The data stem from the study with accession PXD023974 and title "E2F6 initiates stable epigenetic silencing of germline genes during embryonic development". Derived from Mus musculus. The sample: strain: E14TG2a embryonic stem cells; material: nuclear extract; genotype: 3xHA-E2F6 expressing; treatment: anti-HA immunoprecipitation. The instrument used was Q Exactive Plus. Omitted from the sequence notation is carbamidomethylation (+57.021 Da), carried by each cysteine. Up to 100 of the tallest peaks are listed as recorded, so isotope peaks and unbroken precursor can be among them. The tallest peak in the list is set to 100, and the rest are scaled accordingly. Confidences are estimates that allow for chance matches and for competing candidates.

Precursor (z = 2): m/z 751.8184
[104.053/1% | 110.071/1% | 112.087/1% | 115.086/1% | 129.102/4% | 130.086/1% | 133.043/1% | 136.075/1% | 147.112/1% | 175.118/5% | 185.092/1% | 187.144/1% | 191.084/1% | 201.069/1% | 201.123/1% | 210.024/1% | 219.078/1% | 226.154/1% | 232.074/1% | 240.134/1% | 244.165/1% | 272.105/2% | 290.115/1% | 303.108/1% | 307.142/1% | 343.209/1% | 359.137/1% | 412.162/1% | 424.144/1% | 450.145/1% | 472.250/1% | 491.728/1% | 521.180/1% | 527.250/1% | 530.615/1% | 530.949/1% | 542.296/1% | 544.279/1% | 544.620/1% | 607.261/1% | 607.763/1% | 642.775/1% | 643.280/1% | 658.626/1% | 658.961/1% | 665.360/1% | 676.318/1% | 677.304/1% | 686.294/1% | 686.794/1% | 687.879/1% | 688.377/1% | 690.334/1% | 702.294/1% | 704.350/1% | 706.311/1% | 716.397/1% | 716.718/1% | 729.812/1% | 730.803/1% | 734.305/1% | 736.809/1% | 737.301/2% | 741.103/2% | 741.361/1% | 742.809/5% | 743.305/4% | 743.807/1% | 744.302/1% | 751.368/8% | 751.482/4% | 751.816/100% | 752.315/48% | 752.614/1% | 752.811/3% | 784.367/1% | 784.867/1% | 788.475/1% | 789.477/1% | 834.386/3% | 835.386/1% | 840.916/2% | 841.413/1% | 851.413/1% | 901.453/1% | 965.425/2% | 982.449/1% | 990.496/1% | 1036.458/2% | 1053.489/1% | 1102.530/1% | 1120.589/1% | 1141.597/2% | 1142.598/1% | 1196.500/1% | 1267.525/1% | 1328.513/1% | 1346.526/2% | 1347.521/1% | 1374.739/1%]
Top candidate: MSACAMGSSTMGRR (confidence 99%)
Modifications: only the fixed ones
Molecular formula: C55H99N21O20S4
Monoisotopic mass: 1501.6258 Da
Backbone bonds with an ion: 7 of 13
Source protein: Lamina-associated polypeptide 2, isoforms alpha/zeta (Tmpo, Q61033)
Protein positions: 637-650
Interpreted peaks: 751.816 prec^2; 752.315 prec^2 13C; 742.809 prec-18^2; 175.118 y1; 743.305 prec-18^2 13C; 834.386 y8-17; 752.811 prec^2 13C2; 965.425 y9-17; 272.105 b3-18; 1036.458 y10-17; 1328.513 b13; 686.294 y13^2; 112.087 R-17 immonium; 642.775 y12^2; 851.413 y8; 607.261 y11^2; 133.043 C(cam) immonium; 1196.500 y11-17; 521.180 b5; 982.449 y9; 835.386 y8-17 13C; 743.807 prec-18^2 13C2; 219.078 b2; 191.084 a2; 690.334 y6-17; 290.115 b3; 104.053 M immonium; 1053.489 y10; 450.145 b4; 607.763 y11^2 13C; 527.250 y10^2; 201.069 b2-18; 643.280 y12^2 13C; 686.794 y13^2 13C; 744.302 prec-18^2 13C3; 491.728 y9^2; 1267.525 y12-17; 303.108 internal ACA